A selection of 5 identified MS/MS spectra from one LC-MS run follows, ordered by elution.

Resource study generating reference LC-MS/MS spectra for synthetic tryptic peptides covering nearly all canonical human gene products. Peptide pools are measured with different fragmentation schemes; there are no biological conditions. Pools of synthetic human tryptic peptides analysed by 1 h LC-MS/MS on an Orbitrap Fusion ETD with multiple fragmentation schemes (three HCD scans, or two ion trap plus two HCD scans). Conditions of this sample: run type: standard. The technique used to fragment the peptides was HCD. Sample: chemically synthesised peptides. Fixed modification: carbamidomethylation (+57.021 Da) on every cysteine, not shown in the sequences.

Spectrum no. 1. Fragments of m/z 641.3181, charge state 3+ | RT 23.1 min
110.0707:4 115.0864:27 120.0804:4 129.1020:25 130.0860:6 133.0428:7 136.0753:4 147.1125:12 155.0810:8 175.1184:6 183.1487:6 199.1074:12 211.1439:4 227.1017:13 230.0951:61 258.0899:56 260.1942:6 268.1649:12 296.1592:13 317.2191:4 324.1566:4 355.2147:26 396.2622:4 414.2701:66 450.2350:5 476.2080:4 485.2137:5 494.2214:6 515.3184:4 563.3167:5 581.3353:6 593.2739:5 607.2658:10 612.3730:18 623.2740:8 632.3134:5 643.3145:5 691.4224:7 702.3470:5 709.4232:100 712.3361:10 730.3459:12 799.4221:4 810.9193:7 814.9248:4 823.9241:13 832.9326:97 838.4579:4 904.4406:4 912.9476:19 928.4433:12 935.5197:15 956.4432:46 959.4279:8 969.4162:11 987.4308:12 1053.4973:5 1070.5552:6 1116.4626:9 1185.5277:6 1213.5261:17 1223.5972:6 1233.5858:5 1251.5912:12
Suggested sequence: PCPSRNTSSPEPPTPGLK (confidence 99%)
Mods: only the fixed ones; Chemical formula: C81H132N24O28S; Theoretical neutral mass: 1920.9364 Da
What each peak is: 129.1020 is y1-H2O | 130.0860 is y1-NH3 | 133.0428 is imm. C(cam) | 147.1125 is y1 | 155.0810 is PG internal | 199.1074 is PT internal | 227.1017 is PE internal | 230.0951 is a2 | 258.0899 is b2 | 260.1942 is y2 | 268.1649 is PGL internal | 296.1592 is PPT internal | 317.2191 is y3 | 324.1566 is PEP internal | 355.2147 is y7++ | 396.2622 is y4-H2O | 414.2701 is y4 | 450.2350 is PPTPG internal | 485.2137 is b9-H2O++ | 494.2214 is b9++ | 515.3184 is y5 | 563.3167 is PPTPGL internal | 607.2658 is b11++ | 612.3730 is y6 | 643.3145 is PSRNTS internal | 709.4232 is y7 | 823.9241 is y16-H2O++ | 832.9326 is y16++ | 838.4579 is y8 | 904.4406 is y17-NH3++ | 912.9476 is y17++ | 935.5197 is y9 | 969.4162 is b9-H2O | 987.4308 is b9 | 1185.5277 is a11 | 1213.5261 is b11

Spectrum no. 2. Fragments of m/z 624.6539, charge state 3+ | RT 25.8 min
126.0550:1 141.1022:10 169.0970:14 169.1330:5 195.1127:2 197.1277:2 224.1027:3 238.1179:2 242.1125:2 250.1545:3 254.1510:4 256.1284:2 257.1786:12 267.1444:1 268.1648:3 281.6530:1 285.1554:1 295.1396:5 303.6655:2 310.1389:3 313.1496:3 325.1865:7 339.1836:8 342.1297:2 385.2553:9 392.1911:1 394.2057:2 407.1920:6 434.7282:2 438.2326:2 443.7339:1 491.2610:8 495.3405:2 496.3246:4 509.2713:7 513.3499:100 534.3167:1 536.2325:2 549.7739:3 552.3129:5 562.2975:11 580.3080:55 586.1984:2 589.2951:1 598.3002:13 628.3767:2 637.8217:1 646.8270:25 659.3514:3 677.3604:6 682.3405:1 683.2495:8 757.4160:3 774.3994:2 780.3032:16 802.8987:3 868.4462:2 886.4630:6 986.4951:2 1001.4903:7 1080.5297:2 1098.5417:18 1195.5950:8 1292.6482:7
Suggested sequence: APVGPSAPPPDEEDPRLK (confidence 98%)
Mods: none; Chemical formula: C82H130N22O28; Theoretical neutral mass: 1870.9425 Da
What each peak is: 141.1022 is a2 | 169.0970 is b2 | 169.1330 is PV-CO internal | 195.1127 is PP internal | 197.1277 is PV internal | 224.1027 is GPS-H2O internal | 238.1179 is PSA-H2O internal | 242.1125 is GPS internal | 250.1545 is b3-H2O | 254.1510 is PVG internal | 256.1284 is PSA internal | 257.1786 is y4++ | 268.1648 is b3 | 310.1389 is PPD internal | 313.1496 is GPSA internal | 325.1865 is b4 | 342.1297 is PDE internal | 407.1920 is PPPD internal | 434.7282 is y7-H2O++ | 438.2326 is PVGPS internal | 443.7339 is y7++ | 491.2610 is b6-H2O | 495.3405 is y4-H2O | 496.3246 is y4-NH3 | 509.2713 is b6 | 513.3499 is y4 | 536.2325 is PPPDE internal | 549.7739 is y9++ | 552.3129 is a7 | 562.2975 is b7-H2O | 580.3080 is b7 | 586.1984 is PDEED internal | 589.2951 is y10-H2O++ | 598.3002 is y10++ | 628.3767 is y5 | 637.8217 is y11-H2O++ | 646.8270 is y11++ | 659.3514 is b8-H2O | 677.3604 is b8 | 682.3405 is y12++ | 683.2495 is PPDEED internal | 757.4160 is y6 | 802.8987 is y15++ | 868.4462 is y7-H2O | 886.4630 is y7 | 986.4951 is b11 | 1001.4903 is y8 | 1080.5297 is y9-H2O | 1098.5417 is y9 | 1195.5950 is y10 | 1292.6482 is y11

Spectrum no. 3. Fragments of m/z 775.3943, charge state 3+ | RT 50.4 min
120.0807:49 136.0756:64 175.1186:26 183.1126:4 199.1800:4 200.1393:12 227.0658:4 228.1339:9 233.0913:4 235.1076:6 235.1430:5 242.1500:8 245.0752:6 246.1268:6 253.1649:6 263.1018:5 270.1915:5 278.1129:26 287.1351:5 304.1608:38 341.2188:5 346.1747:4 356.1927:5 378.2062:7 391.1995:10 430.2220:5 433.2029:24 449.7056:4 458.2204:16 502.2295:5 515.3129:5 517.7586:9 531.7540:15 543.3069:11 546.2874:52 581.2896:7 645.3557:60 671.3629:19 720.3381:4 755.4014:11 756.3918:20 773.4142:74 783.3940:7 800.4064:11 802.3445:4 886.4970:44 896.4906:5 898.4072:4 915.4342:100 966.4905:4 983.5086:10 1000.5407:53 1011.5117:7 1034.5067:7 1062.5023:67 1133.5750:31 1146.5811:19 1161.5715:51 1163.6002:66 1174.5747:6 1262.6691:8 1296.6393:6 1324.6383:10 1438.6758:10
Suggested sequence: LRCLQEDFVYNLQVLEER (confidence 99%)
Mods: only the fixed ones; Chemical formula: C102H162N28O32S; Theoretical neutral mass: 2323.1631 Da
What each peak is: 120.0807 is imm. F | 136.0756 is imm. Y | 175.1186 is y1 | 200.1393 is NL-CO internal | 227.0658 is ED-H2O internal | 228.1339 is NL internal | 235.1076 is DF-CO internal | 242.1500 is LQ internal | 245.0752 is ED internal | 253.1649 is b2-NH3 | 263.1018 is DF internal | 270.1915 is b2 | 278.1129 is YN internal | 287.1351 is y2-NH3 | 304.1608 is y2 | 341.2188 is LQV internal | 356.1927 is NLQ internal | 378.2062 is y6-H2O++ | 391.1995 is YNL internal | 430.2220 is b3 | 433.2029 is y3 | 449.7056 is b7-NH3++ | 458.2204 is b7++ | 515.3129 is a4 | 531.7540 is b8++ | 543.3069 is b4 | 546.2874 is y4 | 581.2896 is b9++ | 645.3557 is y5 | 671.3629 is b5 | 755.4014 is y6-H2O | 756.3918 is y6-NH3 | 773.4142 is y6 | 800.4064 is b6 | 886.4970 is y7 | 898.4072 is b7-NH3 | 915.4342 is b7 | 983.5086 is y8-NH3 | 1000.5407 is y8 | 1034.5067 is a8 | 1062.5023 is b8 | 1133.5750 is a9 | 1146.5811 is y9-NH3 | 1161.5715 is b9 | 1163.6002 is y9 | 1262.6691 is y10 | 1296.6393 is a10 | 1324.6383 is b10 | 1438.6758 is b11

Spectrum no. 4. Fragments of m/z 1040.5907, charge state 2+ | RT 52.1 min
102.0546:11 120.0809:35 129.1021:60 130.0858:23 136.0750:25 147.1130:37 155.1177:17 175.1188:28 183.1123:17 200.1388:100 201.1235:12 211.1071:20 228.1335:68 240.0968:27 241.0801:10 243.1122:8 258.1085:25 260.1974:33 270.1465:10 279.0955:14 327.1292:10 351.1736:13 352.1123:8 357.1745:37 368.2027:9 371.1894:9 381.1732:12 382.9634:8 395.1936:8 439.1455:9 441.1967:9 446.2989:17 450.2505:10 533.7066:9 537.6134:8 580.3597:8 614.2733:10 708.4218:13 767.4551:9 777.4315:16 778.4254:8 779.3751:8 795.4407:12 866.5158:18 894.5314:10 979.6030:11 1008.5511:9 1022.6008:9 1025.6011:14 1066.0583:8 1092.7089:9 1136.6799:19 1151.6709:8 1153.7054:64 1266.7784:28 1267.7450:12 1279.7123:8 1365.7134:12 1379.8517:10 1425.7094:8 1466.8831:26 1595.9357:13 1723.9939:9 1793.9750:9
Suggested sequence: NLEQESLLPNRVLQSVLK (confidence 99%)
Mods: none; Chemical formula: C91H158N26O29; Theoretical neutral mass: 2079.1688 Da
What each peak is: 102.0546 is imm. E | 129.1021 is y1-H2O | 130.0858 is y1-NH3 | 147.1130 is y1 | 183.1123 is SL-H2O internal | 200.1388 is a2 | 201.1235 is SL internal | 211.1071 is b2-NH3 | 228.1335 is b2 | 240.0968 is EQ-H2O internal | 258.1085 is EQ internal | 260.1974 is y2 | 357.1745 is b3 | 368.2027 is PNR internal | 371.1894 is LEQ internal | 446.2989 is y4 | 614.2733 is b5 | 1136.6799 is y10-NH3 | 1153.7054 is y10 | 1266.7784 is y11 | 1379.8517 is y12 | 1466.8831 is y13 | 1595.9357 is y14 | 1723.9939 is y15

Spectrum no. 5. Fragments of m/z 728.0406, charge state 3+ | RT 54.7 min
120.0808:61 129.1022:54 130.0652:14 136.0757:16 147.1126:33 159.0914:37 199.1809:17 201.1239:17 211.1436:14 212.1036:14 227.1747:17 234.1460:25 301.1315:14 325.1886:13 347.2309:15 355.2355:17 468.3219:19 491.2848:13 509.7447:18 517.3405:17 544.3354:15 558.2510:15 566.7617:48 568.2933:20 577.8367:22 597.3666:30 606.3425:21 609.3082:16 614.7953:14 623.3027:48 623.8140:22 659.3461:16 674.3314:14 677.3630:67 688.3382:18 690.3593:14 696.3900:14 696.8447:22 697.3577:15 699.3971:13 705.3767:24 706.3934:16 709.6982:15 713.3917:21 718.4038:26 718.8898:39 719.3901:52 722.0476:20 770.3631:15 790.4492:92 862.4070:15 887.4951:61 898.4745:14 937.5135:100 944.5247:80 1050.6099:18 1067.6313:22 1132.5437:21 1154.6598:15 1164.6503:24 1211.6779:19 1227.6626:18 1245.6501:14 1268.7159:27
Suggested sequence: NKDHFQFTNLFLCGLLSK (confidence 99%)
Mods: only the fixed ones; Chemical formula: C100H152N26O27S; Theoretical neutral mass: 2181.1041 Da
What each peak is: 120.0808 is imm. F | 129.1022 is y1-H2O | 147.1126 is y1 | 199.1809 is LL-CO internal | 201.1239 is LS internal | 227.1747 is LL internal | 234.1460 is y2 | 347.2309 is y3 | 509.7447 is b8++ | 517.3405 is y5 | 558.2510 is b9-NH3++ | 566.7617 is b9++ | 614.7953 is b10-NH3++ | 623.3027 is b10++ | 659.3461 is y6-H2O | 677.3630 is y6 | 688.3382 is b11-NH3++ | 696.8447 is b11++ | 722.0476 is precursor-H2O+++ | 770.3631 is b6 | 790.4492 is y7 | 937.5135 is y8 | 1050.6099 is y9 | 1164.6503 is y10